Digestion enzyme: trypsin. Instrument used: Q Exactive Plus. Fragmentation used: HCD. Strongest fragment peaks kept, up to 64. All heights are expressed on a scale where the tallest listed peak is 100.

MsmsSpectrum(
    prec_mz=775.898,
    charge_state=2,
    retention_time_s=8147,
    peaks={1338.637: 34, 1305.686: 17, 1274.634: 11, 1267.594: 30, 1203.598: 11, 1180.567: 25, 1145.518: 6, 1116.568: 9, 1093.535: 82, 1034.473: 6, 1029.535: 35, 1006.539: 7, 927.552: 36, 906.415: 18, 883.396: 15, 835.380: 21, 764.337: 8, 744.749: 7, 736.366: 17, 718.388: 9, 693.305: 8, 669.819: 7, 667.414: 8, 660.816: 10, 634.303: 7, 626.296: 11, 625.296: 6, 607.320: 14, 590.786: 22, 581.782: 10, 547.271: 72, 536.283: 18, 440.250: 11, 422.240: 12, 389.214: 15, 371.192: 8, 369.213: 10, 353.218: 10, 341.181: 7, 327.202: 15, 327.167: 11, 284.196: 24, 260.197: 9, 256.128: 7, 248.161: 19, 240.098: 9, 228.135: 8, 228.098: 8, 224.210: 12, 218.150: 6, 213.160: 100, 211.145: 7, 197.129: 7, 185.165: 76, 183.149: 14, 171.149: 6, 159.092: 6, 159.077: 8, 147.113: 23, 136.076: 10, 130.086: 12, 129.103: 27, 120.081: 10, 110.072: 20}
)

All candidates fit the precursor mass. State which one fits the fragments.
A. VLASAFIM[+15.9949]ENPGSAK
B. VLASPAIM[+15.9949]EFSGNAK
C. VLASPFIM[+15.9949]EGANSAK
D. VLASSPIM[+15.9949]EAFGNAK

VLASSPIM[+15.9949]EAFGNAK, listed as D. Totals of matched b and y ions: 10 for A, 11 for B, 10 for C and 17 for D.

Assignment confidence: 99%
Matched peaks: {"120.081": "immonium F", "129.103": "y1-H2O", "130.086": "y1-NH3", "147.113": "y1", "159.077": "internal AS", "183.149": "internal PI-CO", "185.165": "a2", "211.145": "internal PI", "213.160": "b2", "218.150": "y2", "284.196": "b3", "353.218": "b4-H2O", "389.214": "y4", "440.250": "b5-H2O", "536.283": "y5", "547.271": "y10(2+)", "581.782": "y11-H2O(2+)", "590.786": "y11(2+)", "607.320": "y6", "625.296": "y12-H2O(2+)", "634.303": "y12(2+)", "660.816": "y13-H2O(2+)", "669.819": "y13(2+)", "736.366": "y7", "883.396": "y8", "1029.535": "y10-CH4SO", "1093.535": "y10", "1116.568": "y11-CH4SO", "1180.567": "y11", "1203.598": "y12-CH4SO", "1267.594": "y12", "1274.634": "y13-CH4SO", "1338.637": "y13"}